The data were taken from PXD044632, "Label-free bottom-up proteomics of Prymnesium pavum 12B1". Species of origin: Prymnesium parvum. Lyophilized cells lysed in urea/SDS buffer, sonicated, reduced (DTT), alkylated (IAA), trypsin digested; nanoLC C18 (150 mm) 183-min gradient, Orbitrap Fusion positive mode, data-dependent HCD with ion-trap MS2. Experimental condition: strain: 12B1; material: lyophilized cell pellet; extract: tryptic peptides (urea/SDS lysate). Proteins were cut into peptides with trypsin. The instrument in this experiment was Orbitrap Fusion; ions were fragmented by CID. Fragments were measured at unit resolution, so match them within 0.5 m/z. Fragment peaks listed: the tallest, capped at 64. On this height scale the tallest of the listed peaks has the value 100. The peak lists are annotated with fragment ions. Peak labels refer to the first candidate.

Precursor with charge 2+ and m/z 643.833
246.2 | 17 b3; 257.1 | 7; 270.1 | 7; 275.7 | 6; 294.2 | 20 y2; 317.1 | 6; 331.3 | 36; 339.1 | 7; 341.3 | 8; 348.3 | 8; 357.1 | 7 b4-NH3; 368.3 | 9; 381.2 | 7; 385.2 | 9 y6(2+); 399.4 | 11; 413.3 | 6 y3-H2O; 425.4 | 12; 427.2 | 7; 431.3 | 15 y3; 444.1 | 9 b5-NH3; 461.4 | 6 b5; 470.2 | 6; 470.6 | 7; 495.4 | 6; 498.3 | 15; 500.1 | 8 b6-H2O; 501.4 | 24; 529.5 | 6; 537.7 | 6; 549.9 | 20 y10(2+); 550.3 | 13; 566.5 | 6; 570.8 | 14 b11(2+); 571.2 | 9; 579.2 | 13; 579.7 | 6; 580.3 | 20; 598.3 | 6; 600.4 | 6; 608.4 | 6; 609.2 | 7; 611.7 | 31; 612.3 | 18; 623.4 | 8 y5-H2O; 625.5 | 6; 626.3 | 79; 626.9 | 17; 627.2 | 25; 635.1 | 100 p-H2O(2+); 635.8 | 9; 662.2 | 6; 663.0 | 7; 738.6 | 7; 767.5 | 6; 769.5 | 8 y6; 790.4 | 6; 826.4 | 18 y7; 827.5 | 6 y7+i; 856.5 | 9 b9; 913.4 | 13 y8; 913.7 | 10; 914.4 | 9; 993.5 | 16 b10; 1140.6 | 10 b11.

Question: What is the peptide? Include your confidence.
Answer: GMGQSGKPLHFK (0.99)

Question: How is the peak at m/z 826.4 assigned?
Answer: The ion y7 gives the peak at m/z 826.4; it corresponds to the last 7 residues (GKPLHFK), charge 1+.

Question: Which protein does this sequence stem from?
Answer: Peptidyl-prolyl cis-trans isomerase (AB1Y20_022362, A0AB34JIL1), residues 45 to 56.